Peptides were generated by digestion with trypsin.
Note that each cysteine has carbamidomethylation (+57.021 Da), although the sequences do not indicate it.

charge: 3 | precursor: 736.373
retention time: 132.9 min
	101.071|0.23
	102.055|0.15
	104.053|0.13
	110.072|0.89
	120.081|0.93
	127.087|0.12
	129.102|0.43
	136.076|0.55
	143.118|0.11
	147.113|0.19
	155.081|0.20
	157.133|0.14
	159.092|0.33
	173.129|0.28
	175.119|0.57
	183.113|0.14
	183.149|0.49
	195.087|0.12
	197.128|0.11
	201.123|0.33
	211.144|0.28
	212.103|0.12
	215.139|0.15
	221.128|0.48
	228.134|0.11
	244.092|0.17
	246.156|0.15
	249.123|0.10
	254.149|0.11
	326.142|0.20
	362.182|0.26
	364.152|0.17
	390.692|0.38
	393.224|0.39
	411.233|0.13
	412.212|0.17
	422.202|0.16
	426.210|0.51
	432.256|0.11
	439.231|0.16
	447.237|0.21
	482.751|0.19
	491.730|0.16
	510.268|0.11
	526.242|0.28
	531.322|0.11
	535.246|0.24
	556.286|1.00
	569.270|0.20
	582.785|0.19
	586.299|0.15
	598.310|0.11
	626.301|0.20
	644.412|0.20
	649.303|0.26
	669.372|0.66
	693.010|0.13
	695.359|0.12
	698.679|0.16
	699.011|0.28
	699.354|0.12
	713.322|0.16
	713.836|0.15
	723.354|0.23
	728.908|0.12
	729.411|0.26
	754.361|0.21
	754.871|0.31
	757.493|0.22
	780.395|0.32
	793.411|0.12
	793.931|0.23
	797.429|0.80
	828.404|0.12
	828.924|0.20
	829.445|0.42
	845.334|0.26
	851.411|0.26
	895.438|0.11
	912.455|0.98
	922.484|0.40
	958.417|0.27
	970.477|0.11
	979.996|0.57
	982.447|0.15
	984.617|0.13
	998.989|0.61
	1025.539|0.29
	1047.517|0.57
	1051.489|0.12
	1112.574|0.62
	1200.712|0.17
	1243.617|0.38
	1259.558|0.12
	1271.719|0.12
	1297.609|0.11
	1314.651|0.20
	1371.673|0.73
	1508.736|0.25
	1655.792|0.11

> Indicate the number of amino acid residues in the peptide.
20 amino acid residues.

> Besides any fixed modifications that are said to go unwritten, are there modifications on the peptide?
The answer is no.

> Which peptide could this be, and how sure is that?
LPGGNIFHGAMSLDQLYFAR
Reliability: 99%

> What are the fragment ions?
immonium Q (101.07); immonium M (104.05); immonium H (110.07); immonium F (120.08); internal PG-CO (127.09); immonium Y (136.08); internal PG (155.08); internal SL-CO (173.13); y1 (175.12); internal SL-H2O (183.11); a2 (183.15); internal HG (195.09); internal SL (201.12); b2 (211.14); internal PGG (212.10); internal NI (228.13); internal DQ (244.09); y2 (246.16); y3 (393.22); a5 (411.23); b5-NH3 (422.20); b5 (439.23); b9++ (447.24); b10++ (482.75); y4 (556.29); b12-H2O++ (582.79); internal PGGNIF (586.30); y5 (669.37); y19+++ (698.68); y19+++ isotope (699.01); y13++ (754.87); y6-NH3 (780.40); y6 (797.43); y14++ (828.40); y7-NH3 (895.44); y7 (912.46); y17++ (970.48); y18++ (998.99); y8 (1025.54); y19++ (1047.52); y9 (1112.57); y10 (1243.62); y11 (1314.65); y12 (1371.67); y13 (1508.74); y14 (1655.79)